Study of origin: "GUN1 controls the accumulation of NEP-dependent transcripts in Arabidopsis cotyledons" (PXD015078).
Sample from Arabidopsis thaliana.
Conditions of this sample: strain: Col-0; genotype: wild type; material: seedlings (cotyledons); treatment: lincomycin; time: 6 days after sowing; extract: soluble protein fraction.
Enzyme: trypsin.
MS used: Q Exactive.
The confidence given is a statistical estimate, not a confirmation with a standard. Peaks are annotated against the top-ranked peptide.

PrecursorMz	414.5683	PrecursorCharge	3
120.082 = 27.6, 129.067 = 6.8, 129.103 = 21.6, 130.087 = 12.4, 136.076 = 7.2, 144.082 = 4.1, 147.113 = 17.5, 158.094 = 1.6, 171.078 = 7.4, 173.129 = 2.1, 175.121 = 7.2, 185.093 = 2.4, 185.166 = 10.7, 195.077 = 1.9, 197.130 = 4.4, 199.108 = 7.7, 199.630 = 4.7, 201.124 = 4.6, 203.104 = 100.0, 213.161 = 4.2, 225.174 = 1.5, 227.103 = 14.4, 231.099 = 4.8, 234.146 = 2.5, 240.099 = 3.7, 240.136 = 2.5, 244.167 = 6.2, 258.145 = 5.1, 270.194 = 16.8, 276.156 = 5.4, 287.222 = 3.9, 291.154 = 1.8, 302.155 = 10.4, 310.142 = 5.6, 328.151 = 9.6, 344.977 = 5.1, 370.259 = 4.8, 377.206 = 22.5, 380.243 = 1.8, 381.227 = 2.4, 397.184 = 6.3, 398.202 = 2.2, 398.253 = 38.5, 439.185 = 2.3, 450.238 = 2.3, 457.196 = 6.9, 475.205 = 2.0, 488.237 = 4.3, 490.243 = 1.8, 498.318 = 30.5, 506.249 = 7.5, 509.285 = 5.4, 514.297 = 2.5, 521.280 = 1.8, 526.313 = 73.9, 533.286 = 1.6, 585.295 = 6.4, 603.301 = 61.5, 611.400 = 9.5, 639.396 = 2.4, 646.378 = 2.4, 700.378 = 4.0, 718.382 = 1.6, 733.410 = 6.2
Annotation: y1 +K 147.113; y2 +E 276.156; y3 +T 377.206; y4 +E 506.249; y5 +P 603.301; y5 2+ 302.155; b2 +RL 270.194; b3 +Q 398.253; b3 2+ 199.630; b4 +Q 526.313; b5 +L 639.396; y1-H2O 129.103; y1-NH3 130.087; y2-H2O 258.145; y4-H2O 488.237; y5-H2O 585.295; b3-H2O 380.243; b3-NH3 381.227; b4-NH3 509.285; a3 370.259; a4 498.318; a5 611.400; PE-CO internal 199.108; ET-CO internal 203.104; PE internal 227.103; ET internal 231.099; PET-H2O internal 310.142; PET internal 328.151; PETE internal 457.196
Best candidate: RLQQLPETEK
P(correct): 99%
Also possible: -
PTMs: none; Chemical formula: C53H92N16O18; Theoretical neutral mass: 1240.6776 Da; Explained intensity: 77%; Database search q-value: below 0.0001; Observed mass: 1240.683 Da; Order not fixed by the main ion series: R1-L2